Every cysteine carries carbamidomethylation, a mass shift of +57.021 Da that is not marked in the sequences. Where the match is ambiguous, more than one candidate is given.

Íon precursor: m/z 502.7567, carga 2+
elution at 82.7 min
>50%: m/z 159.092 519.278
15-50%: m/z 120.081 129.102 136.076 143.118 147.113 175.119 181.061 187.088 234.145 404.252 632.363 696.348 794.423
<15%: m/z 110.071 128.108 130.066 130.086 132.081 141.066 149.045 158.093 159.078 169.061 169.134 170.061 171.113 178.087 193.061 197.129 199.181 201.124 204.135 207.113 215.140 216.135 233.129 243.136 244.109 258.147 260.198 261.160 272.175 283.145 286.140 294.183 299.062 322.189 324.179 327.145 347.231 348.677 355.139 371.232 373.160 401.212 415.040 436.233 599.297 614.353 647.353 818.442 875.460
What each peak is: 147.113 -> y1 +K, 234.145 -> y2 +S, 347.231 -> y3 +L, 404.252 -> y4 +G, 519.278 -> y5 +N[+0.9840], 632.363 -> y6 +L, 818.442 -> y7 +W, 875.460 -> y8 +G, 129.102 -> y1-H2O, 130.086 -> y1-NH3, 216.135 -> y2-H2O, 614.353 -> y6-H2O, 401.212 -> y7-NH3²⁺, 169.061 -> b2-H2O, 355.139 -> b3-H2O, 159.078 -> a2, 143.118 -> int(GL-CO), 171.113 -> int(GL), 201.124 -> int(LS), 244.109 -> int(GW), 258.147 -> int(GLS), 286.140 -> int(LN[+0.9840]G), 159.092 -> imm. W
Assignment: EGWLN[+0.9840]GLSK (confidence 0.99)
Modified residues: deamidation on N5 | Molecular formula: C45H69N11O15 | Monoisotopic mass: 1003.4975 Da | Mass error: +1.4 ppm | Bond coverage: 8 of 8 | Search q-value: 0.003 | Precursor neutral mass: 1003.499 Da | Order taken from the database: none

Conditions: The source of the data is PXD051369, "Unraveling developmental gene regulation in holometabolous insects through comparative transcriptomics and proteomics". Organism: Bombyx mori. Sample details: material: whole animal; time: egg, freshly laid (white); stage: egg. The proteins were cleaved with trypsin. Instrument: Orbitrap Exploris 480; fragmentation: HCD.